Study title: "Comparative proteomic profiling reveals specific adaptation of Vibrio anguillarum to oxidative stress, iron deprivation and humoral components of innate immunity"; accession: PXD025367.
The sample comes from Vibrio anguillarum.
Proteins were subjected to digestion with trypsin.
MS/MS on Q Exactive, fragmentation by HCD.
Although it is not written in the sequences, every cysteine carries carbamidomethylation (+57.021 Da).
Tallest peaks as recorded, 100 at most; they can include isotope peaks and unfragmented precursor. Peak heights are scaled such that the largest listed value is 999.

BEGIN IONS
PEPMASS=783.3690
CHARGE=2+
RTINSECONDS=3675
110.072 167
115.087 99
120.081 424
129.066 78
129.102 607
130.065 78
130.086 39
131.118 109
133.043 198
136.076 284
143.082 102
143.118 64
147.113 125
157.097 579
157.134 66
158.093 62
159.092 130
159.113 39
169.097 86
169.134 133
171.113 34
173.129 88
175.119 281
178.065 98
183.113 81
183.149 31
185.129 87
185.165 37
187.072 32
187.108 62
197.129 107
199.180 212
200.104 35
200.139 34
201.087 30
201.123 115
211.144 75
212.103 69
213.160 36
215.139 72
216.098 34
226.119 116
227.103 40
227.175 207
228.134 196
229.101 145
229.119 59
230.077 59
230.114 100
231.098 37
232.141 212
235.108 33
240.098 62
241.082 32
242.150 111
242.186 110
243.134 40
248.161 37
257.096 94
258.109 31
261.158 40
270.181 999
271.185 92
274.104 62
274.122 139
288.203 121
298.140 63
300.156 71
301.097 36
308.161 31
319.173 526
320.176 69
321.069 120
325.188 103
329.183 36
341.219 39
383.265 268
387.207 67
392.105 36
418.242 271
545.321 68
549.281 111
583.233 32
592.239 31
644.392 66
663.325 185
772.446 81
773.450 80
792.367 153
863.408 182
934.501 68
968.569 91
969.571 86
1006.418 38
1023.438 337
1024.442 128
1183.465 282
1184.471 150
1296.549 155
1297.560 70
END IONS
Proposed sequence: (carb)-LILCCAENMVSGR
Confidence in the match: 90%
Other possibilities: n/a
Theoretical neutral mass: 1564.7160 Da
Precursor error: +4.8 ppm
Bond coverage: 12 of 12
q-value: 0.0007
Protein's organism: Vibrio anguillarum
Explained peaks:
129.102  a1
133.043  C(cam) immonium
157.097  b1
158.093  y1-NH3
159.113  internal-VS-CO
169.097  internal-VS-H2O
175.119  y1
187.108  internal-VS
199.180  internal-IL-CO
201.087  internal-AE
227.175  internal-IL
232.141  y2
242.186  a2
270.181  b2
271.185  b2 iso1
274.122  internal-LC
319.173  y3
320.176  y3 iso1
321.069  internal-CC
383.265  b3
387.207  internal-ILC
392.105  internal-CCA
418.242  y4
549.281  y5
583.233  y10-H2O++
592.239  y10++
663.325  y6
792.367  y7
863.408  y8
1006.418  y9-NH3
1023.438  y9
1024.442  y9 iso1
1183.465  y10
1184.471  y10 iso1
1296.549  y11
1297.560  y11 iso1